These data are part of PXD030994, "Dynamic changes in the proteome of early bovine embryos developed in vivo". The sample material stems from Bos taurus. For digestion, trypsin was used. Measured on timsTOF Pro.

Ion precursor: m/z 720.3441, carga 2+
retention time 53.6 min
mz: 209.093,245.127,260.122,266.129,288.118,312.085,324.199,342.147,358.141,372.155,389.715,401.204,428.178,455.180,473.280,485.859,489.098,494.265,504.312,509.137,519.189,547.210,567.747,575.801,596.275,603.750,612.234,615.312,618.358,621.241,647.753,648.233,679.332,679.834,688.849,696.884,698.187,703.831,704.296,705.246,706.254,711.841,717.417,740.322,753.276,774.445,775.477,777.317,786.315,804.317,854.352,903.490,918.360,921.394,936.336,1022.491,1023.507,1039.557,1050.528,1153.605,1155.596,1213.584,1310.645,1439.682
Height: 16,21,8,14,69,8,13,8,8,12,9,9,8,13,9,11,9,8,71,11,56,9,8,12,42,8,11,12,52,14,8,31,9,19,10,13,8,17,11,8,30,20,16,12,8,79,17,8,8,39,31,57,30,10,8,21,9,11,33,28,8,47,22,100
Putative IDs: {"EPYM[Oxidation]EGVNPFIK": 0.99}
Elemental formula: C66H98N14O20S
Error: -4.6 ppm
Intensity explained: 53%
Bond coverage: 8 of 11
Protein match: Ras GTPase-activating protein 1 (RASA1, P09851)
Location: 947-958
Neutral mass: 1438.674 Da
Fragment matches: 209.093 b2-H2O; 245.127 int. PF; 372.155 b3-H2O; 504.312 y4; 519.189 b4-H2O; 618.358 y5; 648.233 b5-H2O; 705.246 b6-H2O; 711.841 prec-NH3++; 717.417 y6; 774.445 y7; 804.317 b7-H2O; 903.490 y8; 918.360 b8-H2O; 1050.528 y9; 1213.584 y10; 1310.645 y11; 1439.682 prec